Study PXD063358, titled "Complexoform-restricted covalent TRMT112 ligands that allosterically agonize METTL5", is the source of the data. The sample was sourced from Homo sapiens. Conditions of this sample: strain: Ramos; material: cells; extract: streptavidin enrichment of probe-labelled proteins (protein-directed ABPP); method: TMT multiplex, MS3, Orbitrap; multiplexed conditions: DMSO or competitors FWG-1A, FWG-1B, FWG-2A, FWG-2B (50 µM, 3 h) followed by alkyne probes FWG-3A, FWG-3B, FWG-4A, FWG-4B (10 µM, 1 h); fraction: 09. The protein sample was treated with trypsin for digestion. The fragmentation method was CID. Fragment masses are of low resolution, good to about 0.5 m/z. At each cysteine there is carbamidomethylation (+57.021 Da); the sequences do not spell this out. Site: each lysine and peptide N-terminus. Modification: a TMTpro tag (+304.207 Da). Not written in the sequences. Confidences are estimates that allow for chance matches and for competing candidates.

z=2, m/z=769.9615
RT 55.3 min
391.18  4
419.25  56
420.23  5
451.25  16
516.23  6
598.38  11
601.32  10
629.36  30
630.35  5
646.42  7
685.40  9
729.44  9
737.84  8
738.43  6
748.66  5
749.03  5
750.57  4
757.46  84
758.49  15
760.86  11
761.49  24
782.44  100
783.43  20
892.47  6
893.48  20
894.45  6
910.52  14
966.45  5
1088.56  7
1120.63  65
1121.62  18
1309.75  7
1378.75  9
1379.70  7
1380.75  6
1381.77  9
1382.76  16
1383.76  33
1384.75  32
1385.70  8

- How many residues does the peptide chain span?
  Number of residues: 8.

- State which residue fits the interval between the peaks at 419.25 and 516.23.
  A gap of 96.98 fits proline (P), residue mass 97.05.

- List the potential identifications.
  - NPIQPSFK (near certain, 99%)

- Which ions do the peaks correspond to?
  a1 (391.18) | b1 (419.25) | b1 M+1 (420.23) | y1 (451.25) | b2 (516.23) | y2 (598.38) | a3 (601.32) | b3 (629.36) | b3 M+1 (630.35) | y3 (685.40) | a4 (729.44) | b4 (757.46) | b4 M+1 (758.49) | precursor-H2O^2 (760.86) | y4 (782.44) | y4 M+1 (783.43) | y5-H2O (892.47) | y5-NH3 (893.48) | y5-NH3 M+1 (894.45) | y5 (910.52) | b7 (1088.56) | y7 (1120.63) | y7 M+1 (1121.62)

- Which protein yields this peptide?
  Mitochondrial nucleoid-associated protein 1 (MTNAP1, Q9BSJ5), residues 114 to 121.

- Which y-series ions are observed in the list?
  y1, y2, y3, y4, y5 and y7.

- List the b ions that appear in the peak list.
  b1, b2, b3, b4 and b7.

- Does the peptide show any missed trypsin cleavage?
  No site was missed.